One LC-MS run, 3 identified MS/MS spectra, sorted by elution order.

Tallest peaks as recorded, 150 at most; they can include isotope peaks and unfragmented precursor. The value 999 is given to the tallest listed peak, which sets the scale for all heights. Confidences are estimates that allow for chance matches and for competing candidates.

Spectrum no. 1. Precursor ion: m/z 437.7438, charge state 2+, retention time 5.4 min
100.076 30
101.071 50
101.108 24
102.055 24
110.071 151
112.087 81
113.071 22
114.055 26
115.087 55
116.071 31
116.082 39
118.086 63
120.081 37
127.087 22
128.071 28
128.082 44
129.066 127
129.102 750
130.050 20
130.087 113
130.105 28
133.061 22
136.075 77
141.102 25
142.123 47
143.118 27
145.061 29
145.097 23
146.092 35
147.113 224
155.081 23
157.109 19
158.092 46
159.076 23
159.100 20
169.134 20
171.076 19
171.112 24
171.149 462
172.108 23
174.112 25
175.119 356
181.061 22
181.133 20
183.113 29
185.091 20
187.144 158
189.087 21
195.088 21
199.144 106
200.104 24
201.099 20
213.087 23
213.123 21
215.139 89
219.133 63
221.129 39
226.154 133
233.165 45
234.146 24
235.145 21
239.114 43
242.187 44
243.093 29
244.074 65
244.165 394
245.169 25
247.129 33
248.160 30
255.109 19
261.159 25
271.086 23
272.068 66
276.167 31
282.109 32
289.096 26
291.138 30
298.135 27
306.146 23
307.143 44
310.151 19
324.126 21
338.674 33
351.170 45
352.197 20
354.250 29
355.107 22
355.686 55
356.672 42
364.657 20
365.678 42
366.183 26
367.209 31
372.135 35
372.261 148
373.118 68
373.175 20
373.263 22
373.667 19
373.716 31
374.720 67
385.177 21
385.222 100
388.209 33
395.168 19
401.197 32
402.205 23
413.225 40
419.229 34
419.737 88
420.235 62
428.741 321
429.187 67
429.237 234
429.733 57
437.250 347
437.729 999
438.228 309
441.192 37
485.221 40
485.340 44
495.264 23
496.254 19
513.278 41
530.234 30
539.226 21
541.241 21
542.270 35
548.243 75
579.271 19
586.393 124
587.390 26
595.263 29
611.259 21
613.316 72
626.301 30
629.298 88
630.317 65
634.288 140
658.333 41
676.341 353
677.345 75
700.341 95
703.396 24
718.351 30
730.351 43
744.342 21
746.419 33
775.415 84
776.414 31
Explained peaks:
101.071: immonium Q
101.108: immonium K
110.071: immonium H
129.102: y1-H2O
130.087: y1-NH3
130.105: y1-H2O 13C
136.075: immonium Y
147.113: y1
171.149: a2
181.133: b2-H2O
199.144: b2
248.160: y2
338.674: y5²⁺
355.686: b6-H2O²⁺
367.209: y3-H2O
385.222: y3
388.209: y6²⁺
428.741: precursor-H2O²⁺
429.187: int. YQH
495.264: y4-H2O
496.254: y4-NH3
513.278: y4
530.234: int. YQHT
658.333: y5-H2O
676.341: y5
677.345: y5 13C
775.415: y6
776.414: y6 13C
Possible sequences:
  VVYQHTK - 0.99
Monoisotopic mass: 873.4709 Da
Backbone bonds with an ion: 6 of 6
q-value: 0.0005
Order taken from the database: none

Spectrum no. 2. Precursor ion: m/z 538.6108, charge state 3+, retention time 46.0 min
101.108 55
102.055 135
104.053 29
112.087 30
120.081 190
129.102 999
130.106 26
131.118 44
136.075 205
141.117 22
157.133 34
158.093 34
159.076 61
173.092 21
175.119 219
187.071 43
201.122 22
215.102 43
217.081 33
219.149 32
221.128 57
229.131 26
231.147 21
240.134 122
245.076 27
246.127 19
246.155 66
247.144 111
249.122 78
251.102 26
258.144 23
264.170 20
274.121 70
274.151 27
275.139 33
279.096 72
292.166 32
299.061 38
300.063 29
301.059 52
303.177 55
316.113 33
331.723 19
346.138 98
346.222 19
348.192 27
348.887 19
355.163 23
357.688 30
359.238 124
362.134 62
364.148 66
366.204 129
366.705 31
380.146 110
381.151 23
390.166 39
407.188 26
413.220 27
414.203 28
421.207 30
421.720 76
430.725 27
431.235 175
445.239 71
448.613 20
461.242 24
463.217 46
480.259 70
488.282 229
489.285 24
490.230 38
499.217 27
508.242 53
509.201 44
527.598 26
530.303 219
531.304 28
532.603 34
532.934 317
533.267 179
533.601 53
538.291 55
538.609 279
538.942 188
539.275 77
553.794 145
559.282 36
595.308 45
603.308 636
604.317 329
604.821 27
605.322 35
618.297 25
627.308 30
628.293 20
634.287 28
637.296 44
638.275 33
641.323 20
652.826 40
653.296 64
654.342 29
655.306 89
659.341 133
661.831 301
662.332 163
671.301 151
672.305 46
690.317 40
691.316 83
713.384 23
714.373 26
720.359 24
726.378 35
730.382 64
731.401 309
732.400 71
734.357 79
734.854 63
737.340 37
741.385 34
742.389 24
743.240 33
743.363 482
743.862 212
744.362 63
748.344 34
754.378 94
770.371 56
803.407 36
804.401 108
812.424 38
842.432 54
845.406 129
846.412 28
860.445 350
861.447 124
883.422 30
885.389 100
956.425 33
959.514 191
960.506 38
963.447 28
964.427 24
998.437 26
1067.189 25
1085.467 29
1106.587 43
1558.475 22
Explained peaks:
101.108: a1
102.055: immonium E
112.087: immonium R-NH3
120.081: immonium F
136.075: immonium Y
158.093: y1-NH3
175.119: y1
217.081: int. DT
219.149: int. FV-CO
221.128: int. TF-CO
229.131: y2-NH3
240.134: int. EK-H2O
245.076: int. DE
246.155: y2
247.144: int. FV
249.122: int. TF
251.102: int. YD-CO
258.144: int. EK
264.170: a2
274.151: b2-H2O
275.139: b2-NH3
279.096: int. YD
292.166: b2
346.138: int. DTF-H2O
348.192: int. TFV
357.688: y6-NH3²⁺
359.238: y3
362.134: int. YDT-H2O
364.148: int. DTF
366.204: y6²⁺
366.705: y6²⁺ 13C
380.146: int. YDT
381.151: int. YDT 13C
390.166: b3-NH3
407.188: b3
421.720: y7-H2O²⁺
430.725: y7²⁺
463.217: int. DTFV
480.259: y8²⁺
488.282: y4
489.285: y4 13C
490.230: b4-H2O
508.242: b4
532.603: precursor-H2O³⁺
532.934: precursor-NH3³⁺
533.267: precursor-NH3³⁺ 13C
533.601: precursor-NH3³⁺ 13C2
538.609: precursor³⁺
538.942: precursor³⁺ 13C
539.275: precursor³⁺ 13C2
553.794: y9²⁺
595.308: y10-H2O²⁺
603.308: y5
627.308: a5
628.293: b10²⁺
637.296: b5-H2O
638.275: b5-NH3
652.826: y11-H2O²⁺
655.306: b5
661.831: y11²⁺
662.332: y11²⁺ 13C
713.384: y6-H2O
714.373: y6-NH3
720.359: b12²⁺
726.378: a6
731.401: y6
732.400: y6 13C
734.357: y12-H2O²⁺
734.854: y12-H2O²⁺ 13C
737.340: b6-NH3
743.363: y12²⁺
743.862: y12²⁺ 13C
744.362: y12²⁺ 13C2
754.378: b6
842.432: y7-H2O
860.445: y7
861.447: y7 13C
883.422: b7
959.514: y8
1106.587: y9
Possible sequences:
  KYDTFVEKDEIAR - 0.99
Monoisotopic mass: 1612.8097 Da
Backbone bonds with an ion: 12 of 12
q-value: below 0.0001
Order taken from the database: none
Further peaks fit a co-eluting peptide: KYESYVDAEVQQR (3+), giving y2 303.177, b3 421.207, y3 431.235, y4 530.303, y5 659.341, b5 671.301, y6 730.382, b6 770.371, y7 845.406

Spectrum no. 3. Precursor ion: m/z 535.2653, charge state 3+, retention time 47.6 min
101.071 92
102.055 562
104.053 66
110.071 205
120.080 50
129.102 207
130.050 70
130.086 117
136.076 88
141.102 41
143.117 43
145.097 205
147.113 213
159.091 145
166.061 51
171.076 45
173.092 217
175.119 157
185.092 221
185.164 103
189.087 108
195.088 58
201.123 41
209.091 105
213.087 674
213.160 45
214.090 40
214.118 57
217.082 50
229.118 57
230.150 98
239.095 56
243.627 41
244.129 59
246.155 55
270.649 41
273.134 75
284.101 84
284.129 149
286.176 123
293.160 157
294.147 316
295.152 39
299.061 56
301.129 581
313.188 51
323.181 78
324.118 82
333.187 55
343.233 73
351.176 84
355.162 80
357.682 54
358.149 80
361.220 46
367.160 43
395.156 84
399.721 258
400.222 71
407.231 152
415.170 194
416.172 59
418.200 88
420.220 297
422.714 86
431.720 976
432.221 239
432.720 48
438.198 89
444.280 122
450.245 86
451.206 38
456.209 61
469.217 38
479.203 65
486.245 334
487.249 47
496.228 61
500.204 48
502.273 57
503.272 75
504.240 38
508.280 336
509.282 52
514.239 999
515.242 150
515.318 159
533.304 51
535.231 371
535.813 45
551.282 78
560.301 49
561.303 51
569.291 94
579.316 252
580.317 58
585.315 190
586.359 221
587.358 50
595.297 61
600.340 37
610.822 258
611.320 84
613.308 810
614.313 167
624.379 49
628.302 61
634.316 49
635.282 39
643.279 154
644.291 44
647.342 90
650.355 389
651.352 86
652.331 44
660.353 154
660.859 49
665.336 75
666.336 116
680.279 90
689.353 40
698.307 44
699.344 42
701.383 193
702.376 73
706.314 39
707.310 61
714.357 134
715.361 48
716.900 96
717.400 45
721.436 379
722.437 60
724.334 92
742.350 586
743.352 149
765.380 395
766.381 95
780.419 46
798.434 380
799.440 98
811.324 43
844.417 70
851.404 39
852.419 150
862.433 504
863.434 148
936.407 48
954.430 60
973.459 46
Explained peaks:
102.055: immonium E
104.053: immonium M
110.071: immonium H
129.102: y1-H2O
130.086: y1-NH3
136.076: immonium Y
145.097: int. AT-CO
147.113: y1
173.092: int. AT
185.092: int. PD-CO
195.088: int. HG
201.123: int. VE-CO
213.087: int. PD
214.090: int. PD 13C
214.118: int. GGV
229.118: int. VE
230.150: y2-CH4SO
244.129: int. AAT
273.134: a2
286.176: int. ATL
294.147: y2
295.152: y2 13C
301.129: b2
313.188: int. GGVV
343.233: y3-CH4SO
351.176: int. HGGV
355.162: int. PDAA
358.149: b3
399.721: y8-CH4SO²⁺
400.222: y8-CH4SO²⁺ 13C
407.231: y3
415.170: b4
416.172: b4 13C
422.714: y8-H2O²⁺
431.720: y8²⁺
432.221: y8²⁺ 13C
432.720: y8²⁺ 13C2
444.280: y4-CH4SO
456.209: int. PDAAT
486.245: a5
487.249: a5 13C
496.228: b5-H2O
508.280: y4
509.282: y4 13C
514.239: b5
515.242: b5 13C
515.318: y5-CH4SO
561.303: y5-H2O
569.291: int. PDAATL
579.316: y5
580.317: y5 13C
585.315: a6
586.359: y6-CH4SO
587.358: y6-CH4SO 13C
595.297: b6-H2O
613.308: b6
614.313: b6 13C
650.355: y6
652.331: y13²⁺
701.383: y7-CH4SO
714.357: a7
715.361: a7 13C
724.334: b7-H2O
742.350: b7
743.352: b7 13C
765.380: y7
766.381: y7 13C
798.434: y8-CH4SO
799.440: y8-CH4SO 13C
844.417: y8-H2O
862.433: y8
863.434: y8 13C
954.430: b9
973.459: y9-H2O
Possible sequences:
  YHGGVVEPDAATLM(+15.99)K - 0.99
Monoisotopic mass: 1602.7712 Da
Backbone bonds with an ion: 13 of 14
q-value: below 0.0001
Order taken from the database: Y1-H2

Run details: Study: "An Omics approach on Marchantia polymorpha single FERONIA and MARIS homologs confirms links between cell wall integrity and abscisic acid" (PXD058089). The sample was obtained from Marchantia polymorpha. Thalli with rhizoids ground, urea/DTT extraction, chloroform-methanol precipitation, trypsin digest; pooled library SCX StageTip fractionation; EASY-nLC 1200 C18 nanoLC, Q Exactive Plus, data-dependent Top15 HCD. Sample details: run type: fraction series; material: thallus with rhizoids; pooled conditions: Tak-1, Tak-2, Mpfer-1, Mpmri-1; extract: strong cation exchange fractionation; fraction: SCX fraction 8. The proteins had been digested by trypsin. Note that the data were acquired on Q Exactive Plus with HCD fragmentation.